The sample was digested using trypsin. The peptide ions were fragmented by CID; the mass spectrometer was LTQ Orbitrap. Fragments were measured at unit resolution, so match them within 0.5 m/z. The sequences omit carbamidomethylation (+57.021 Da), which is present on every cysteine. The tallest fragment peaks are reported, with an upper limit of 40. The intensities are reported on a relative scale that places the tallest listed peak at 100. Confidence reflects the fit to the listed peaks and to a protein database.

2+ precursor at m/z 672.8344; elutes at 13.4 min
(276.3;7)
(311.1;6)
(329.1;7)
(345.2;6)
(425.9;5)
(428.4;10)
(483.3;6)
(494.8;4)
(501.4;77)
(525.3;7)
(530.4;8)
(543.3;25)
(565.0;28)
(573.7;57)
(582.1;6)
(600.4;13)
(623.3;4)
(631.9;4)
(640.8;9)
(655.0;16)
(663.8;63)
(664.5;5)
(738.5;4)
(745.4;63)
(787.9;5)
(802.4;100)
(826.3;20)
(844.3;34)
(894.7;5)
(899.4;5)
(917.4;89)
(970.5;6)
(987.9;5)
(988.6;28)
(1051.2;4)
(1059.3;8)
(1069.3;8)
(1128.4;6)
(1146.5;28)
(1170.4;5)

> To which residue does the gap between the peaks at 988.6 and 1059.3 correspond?
Between the peaks lies a gap of 70.7, matching alanine (A), for which the residue mass is 71.0.

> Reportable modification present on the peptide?
Yes; oxidation on M9.

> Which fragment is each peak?
y2 = 276.3 | a4 = 329.1 | b5 = 428.4 | y4-H2O = 483.3 | y9^2 = 494.8 | y4 = 501.4 | b6-H2O = 525.3 | y10^2 = 530.4 | b6 = 543.3 | y11-H2O^2 = 565.0 | y11^2 = 573.7 | b7 = 600.4 | y12^2 = 623.3 | precursor-H2O^2 = 663.8 | y6 = 745.4 | y7 = 802.4 | b9-H2O = 826.3 | b9 = 844.3 | y8-H2O = 899.4 | y8 = 917.4 | y9-H2O = 970.5 | y9 = 988.6 | y10 = 1059.3 | y11-H2O = 1128.4 | y11 = 1146.5 | b12 = 1170.4

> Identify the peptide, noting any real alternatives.
1) VVSAADGPM[Oxidation]PQTR | 99%

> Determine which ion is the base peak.
The peak at m/z 802.4 comes from y7, that is, the last 7 residues (GPMPQTR), charge 1+.